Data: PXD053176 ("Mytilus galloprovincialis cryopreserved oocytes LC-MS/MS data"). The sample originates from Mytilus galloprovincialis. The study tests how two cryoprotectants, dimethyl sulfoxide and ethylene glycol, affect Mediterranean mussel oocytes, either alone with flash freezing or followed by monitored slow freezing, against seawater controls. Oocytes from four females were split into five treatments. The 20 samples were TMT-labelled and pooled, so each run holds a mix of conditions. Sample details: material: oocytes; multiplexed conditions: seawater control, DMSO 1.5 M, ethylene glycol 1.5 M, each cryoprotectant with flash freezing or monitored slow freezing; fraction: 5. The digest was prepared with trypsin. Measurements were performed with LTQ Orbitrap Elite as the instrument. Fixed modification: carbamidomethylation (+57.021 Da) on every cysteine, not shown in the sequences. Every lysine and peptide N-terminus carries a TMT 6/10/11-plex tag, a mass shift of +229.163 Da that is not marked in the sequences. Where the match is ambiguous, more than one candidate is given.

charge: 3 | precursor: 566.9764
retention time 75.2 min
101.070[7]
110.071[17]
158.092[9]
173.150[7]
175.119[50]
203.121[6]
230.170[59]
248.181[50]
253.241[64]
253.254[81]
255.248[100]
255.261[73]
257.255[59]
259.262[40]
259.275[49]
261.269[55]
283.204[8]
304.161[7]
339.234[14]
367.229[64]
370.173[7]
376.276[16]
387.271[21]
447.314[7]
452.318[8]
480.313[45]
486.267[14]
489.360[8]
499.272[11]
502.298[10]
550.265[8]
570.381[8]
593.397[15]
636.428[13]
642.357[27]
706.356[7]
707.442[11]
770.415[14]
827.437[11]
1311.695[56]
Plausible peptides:
  HLLNTGQGVVM[+15.9949]ER	confident, 99%
Explained intensity: 34%; Backbone bonds with an ion: 8 of 12; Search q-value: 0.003; Protein match: NADH dehydrogenase (Ubiquinone) 1 alpha subcomplex subunit 10 (MGAL_10B001464, A0A8B6EMD6); Protein's organism: Mytilus galloprovincialis; Measured neutral mass: 1697.907 Da
Peak labels: Q immonium 101.07 | H immonium 110.07 | y1-NH3 158.09 | y1 175.12 | tag ion 230.17 | y2 304.16 | a1 339.23 | b1 367.23 | a2 452.32 | b2 480.31 | y4-CH4SO 486.27 | y4 550.27 | b3 593.40 | y6-CH4SO 642.36 | y6 706.36 | b4 707.44 | y7-CH4SO 770.42 | y8-CH4SO 827.44